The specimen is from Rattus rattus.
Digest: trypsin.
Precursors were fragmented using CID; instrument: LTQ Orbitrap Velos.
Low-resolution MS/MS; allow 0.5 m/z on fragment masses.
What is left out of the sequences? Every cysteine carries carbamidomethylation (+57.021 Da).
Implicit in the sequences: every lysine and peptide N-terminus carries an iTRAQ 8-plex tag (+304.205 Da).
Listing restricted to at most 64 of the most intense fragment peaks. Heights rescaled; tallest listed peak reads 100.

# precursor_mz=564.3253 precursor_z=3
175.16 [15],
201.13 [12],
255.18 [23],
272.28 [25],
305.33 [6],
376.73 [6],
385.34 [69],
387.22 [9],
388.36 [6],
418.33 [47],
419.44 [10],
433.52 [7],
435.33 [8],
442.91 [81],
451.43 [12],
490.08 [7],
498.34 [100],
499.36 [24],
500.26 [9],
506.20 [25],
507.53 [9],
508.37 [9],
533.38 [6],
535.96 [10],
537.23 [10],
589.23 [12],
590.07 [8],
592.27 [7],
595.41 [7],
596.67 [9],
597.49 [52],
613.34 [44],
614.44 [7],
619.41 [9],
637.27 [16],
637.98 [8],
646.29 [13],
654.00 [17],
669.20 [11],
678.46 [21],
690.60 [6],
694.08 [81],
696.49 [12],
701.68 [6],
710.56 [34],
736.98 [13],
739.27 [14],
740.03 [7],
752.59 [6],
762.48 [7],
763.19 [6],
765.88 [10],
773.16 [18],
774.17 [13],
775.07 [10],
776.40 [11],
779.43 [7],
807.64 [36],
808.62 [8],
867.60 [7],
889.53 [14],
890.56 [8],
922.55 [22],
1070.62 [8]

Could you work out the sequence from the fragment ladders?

Precursor at m/z 564.3253 and 3+, hence neutral mass 1689.954 Da.

For the y series, read from the C-terminus and start from water plus a proton (19.018):
y1 175.16: +156.14 = R
y2 272.28: +97.12 = P
y3 385.34: +113.06 = L/I
y4 498.34: +113.00 = L/I
y5 613.34: +115.00 = D
From the last y ion up to MH+: 1077.62 = residues not identified by this step

The b series is read from the N-terminus and starts from a proton (1.007):
b1 418.33: +417.32 = L/I with the terminal +304.21
b3 678.46: +260.13 = a gap, perhaps E + M, or F + L/I, or L/I + M(+15.99), or P + Y
b4 807.64: +129.18 = E
b5 922.55: +114.91 = D

b 922.55 plus y 613.34 differs from the neutral mass plus two protons by 156.08 = R

Reading, N- to C-terminus: L[260.13]EDRDLLPR (unresolved stretches are given as masses). I and L are not distinguished.

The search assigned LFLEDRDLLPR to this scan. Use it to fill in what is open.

260.13 Da is FL, whose residues add up to 260.152.
Calculated mass 1689.972 Da; observed 1689.954 Da.

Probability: 90%
What each peak is:
y1 175.16
y2-NH3 255.18
y2 272.28
y3 385.34
b1 418.33
b1 iso1 419.44
y7++ 442.91
y4 498.34
y4 iso1 499.36
y8++ 507.53
y5-H2O 595.41
b7++ 597.49
y5 613.34
y5 iso1 614.44
y10++ 637.27
b8++ 654.00
b3 678.46
b9++ 710.56
b4 807.64
b4 iso1 808.62
b5 922.55